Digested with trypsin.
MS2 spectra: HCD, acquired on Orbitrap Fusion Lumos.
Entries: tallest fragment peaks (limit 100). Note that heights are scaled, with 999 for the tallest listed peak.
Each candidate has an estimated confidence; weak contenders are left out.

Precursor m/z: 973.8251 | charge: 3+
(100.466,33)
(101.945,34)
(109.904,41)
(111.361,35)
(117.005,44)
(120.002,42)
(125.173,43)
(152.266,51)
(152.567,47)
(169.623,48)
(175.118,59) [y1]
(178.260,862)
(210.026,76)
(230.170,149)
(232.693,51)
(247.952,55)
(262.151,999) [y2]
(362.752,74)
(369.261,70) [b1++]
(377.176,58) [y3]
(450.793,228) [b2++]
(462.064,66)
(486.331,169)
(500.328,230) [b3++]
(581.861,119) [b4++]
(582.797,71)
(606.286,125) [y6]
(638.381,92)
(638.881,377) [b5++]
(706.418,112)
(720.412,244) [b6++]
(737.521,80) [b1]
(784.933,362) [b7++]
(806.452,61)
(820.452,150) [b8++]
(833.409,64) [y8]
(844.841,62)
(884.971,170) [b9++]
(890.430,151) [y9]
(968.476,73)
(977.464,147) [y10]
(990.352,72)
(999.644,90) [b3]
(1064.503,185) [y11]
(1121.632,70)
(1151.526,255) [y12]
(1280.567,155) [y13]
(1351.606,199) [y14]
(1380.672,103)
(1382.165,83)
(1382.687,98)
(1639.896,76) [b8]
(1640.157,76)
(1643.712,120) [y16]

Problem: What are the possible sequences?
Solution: (tmtpro)-K(tmtpro)YVYNYEAESSSGVQGTADSR
Confidence: very high
Other possibilities: nothing close